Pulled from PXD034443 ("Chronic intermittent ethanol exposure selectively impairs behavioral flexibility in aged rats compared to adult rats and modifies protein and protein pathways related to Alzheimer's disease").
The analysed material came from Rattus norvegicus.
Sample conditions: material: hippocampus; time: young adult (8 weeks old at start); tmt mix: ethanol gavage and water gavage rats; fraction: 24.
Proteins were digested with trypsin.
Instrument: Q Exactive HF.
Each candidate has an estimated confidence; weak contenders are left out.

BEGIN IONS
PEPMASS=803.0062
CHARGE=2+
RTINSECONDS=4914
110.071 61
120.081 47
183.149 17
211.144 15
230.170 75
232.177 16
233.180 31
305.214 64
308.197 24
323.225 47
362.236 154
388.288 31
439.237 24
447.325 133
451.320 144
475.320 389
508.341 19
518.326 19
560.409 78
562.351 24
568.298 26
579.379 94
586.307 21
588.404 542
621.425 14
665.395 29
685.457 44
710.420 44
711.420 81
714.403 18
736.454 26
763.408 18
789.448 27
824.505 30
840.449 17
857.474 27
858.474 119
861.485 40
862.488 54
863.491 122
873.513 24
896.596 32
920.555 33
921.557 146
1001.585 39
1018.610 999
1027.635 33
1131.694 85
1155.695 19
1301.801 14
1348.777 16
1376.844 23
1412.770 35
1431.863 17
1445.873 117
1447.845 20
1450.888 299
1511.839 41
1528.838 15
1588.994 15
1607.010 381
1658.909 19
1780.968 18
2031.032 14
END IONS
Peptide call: [+304.2071]-GILPPLMQK[+304.2071]
Certainty: 0.99
PTMs: a TMTpro tag on the N-terminus and a TMTpro tag on K9
Chemical formula: C62[13C]14H131N13[15N]4O17S
Calculated mass: 1603.9981 Da
Observed mass: 1603.998 Da
What each peak is:
305.214: cleaved tag
308.197: int LPP
362.236: b1
439.237: int PPLM
447.325: a2
451.320: y1
475.320: b2
560.409: a3
562.351: y2-NH3
579.379: y2
588.404: b3
685.457: b4
710.420: y3
920.555: y5